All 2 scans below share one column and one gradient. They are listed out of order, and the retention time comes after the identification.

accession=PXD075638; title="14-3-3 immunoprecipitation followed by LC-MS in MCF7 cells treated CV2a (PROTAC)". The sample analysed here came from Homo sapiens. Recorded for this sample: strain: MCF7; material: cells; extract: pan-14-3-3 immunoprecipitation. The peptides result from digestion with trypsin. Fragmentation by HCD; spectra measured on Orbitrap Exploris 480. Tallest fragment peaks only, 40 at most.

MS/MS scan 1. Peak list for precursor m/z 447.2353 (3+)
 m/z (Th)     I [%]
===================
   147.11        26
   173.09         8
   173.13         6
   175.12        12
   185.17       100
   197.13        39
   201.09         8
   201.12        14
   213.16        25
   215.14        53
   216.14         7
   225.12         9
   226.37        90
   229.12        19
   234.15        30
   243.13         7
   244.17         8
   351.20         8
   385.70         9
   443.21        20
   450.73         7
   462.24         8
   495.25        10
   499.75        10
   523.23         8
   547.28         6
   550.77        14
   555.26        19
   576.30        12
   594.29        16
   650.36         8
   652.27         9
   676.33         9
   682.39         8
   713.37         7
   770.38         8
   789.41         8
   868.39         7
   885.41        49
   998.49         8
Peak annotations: 147.11 [y1], 234.15 [y2], 576.30 [y5], 713.37 [y6], 770.38 [y7], 385.70 [y7++], 885.41 [y8], 443.21 [y8++], 998.49 [y9], 499.75 [y9++], 213.16 [b2], 173.09 [y3-H2O++], 868.39 [y8-NH3], 555.26 [y10-H2O++], 185.17 [a2], 201.12 [int. VE-CO], 215.14 [int. EI-CO], 225.12 [int. EI-H2O], 229.12 [int. VE], 243.13 [int. EI]
Likeliest peptide: LVEIN[Deamidated]GHNVESK
Confidence in the match: 99%
RT: 25.0 min

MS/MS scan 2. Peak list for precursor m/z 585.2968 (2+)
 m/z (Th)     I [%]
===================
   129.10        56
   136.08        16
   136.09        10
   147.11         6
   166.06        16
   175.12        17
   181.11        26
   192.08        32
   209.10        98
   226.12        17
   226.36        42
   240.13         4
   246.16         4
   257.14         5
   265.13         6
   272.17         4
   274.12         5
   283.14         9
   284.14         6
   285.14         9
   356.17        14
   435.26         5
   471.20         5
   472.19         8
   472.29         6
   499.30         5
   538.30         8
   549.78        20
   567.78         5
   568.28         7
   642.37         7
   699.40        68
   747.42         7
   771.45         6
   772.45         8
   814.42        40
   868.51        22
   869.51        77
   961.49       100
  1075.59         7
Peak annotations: 175.12 [y1], 246.16 [y2], 642.37 [y5], 699.40 [y6], 814.42 [y7], 961.49 [y8], 549.78 [y9++], 209.10 [b2], 356.17 [b3], 471.20 [b4], 181.11 [a2], 257.14 [int. HF-CO], 284.14 [int. PW], 285.14 [int. HF]
Likeliest peptide: AHFDGPWIAR
Confidence in the match: 99%
RT: 38.2 min